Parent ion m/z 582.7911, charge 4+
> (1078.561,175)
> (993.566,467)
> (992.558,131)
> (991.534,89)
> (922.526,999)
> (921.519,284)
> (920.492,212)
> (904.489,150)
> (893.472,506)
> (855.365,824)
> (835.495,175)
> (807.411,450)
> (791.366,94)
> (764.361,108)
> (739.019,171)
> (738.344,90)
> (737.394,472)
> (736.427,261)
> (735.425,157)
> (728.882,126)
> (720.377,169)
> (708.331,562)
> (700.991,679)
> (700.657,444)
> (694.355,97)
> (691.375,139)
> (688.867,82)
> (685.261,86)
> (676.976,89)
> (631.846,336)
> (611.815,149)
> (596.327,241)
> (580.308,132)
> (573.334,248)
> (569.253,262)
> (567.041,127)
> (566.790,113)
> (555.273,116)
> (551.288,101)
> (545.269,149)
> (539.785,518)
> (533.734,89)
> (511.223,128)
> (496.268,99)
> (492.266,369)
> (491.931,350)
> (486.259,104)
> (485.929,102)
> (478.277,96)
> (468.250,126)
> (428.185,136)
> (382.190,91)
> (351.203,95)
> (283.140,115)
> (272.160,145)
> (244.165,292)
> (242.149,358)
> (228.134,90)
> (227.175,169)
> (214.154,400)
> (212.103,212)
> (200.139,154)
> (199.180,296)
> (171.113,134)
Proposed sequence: AVAHVDDM[Oxidation]PNALSALSDLHAHK
Certainty: near certain, 99%
PTMs: oxidation on M8
Formula: C99H158N30O33S
Monoisotopic mass: 2327.1328 Da
Error: +1.1 ppm
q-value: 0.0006
Source protein: Hemoglobin subunit alpha (HBA1, P69905)
Position in protein: 70-91
Specificity: one end was not made by the enzyme
Stretches of unproven order: A1-V2, H4-V5, D17-L18, H19-K22
Marked peaks:
- 171.113: b2
- 212.103: int(PN)
- 214.154: a3
- 242.149: b3
- 272.160: int(ALS)
- 283.140: int(PNA)
- 428.185: b8^2
- 478.277: b5
- 491.931: y14^3
- 492.266: y4
- 496.268: y9^2
- 533.734: b10^2
- 539.785: y10^2
- 566.790: precursor-64^4
- 567.041: precursor-64^4 M+1
- 569.253: b11^2
- 596.327: y11^2
- 631.846: y12^2
- 688.867: y13^2
- 708.331: b7
- 720.377: y6
- 728.882: y14-17^2
- 737.394: y14^2
- 791.366: b8-64
- 807.411: y7
- 855.365: b8
- 920.492: y8
- 991.534: y9
- 1078.561: y10

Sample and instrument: Sample species: Homo sapiens. Digestion was done with trypsin. Acquisition: HCD on Orbitrap Fusion Lumos.